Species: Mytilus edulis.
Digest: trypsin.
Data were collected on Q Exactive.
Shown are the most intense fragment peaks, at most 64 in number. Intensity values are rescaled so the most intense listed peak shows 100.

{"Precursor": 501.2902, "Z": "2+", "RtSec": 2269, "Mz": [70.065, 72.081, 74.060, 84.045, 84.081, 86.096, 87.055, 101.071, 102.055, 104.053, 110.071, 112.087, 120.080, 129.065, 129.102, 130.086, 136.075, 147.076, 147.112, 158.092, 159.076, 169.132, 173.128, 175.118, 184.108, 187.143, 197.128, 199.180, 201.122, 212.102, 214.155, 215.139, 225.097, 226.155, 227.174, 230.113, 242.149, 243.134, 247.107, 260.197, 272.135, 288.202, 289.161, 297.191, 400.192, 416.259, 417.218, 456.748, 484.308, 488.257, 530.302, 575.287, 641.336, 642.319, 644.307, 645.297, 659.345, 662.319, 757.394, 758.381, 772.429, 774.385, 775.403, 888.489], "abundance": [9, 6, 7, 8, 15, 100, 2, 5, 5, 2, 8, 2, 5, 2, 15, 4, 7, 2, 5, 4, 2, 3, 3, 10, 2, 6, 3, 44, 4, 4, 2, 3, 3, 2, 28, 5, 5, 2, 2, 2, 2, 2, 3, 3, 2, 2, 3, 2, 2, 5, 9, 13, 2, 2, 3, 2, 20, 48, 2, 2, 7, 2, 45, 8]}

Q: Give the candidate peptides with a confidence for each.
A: ILISSAQGGR - 99%

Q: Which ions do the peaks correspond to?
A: imm. Q-NH3 (84.045), imm. L/I (86.096), imm. Q (101.071), imm. R-NH3 (112.087), y1-NH3 (158.092), int SA (159.076), int IS-CO (173.128), y1 (175.118), a2 (199.180), int IS (201.122), b2 (227.174), y3-NH3 (272.135), y3 (289.161), y4-NH3 (400.192), y4 (417.218), y5 (488.257), y6 (575.287), y7-H2O (644.307), y7-NH3 (645.297), y7 (662.319), y8-H2O (757.394), y8-NH3 (758.381), y8 (775.403), y9 (888.489)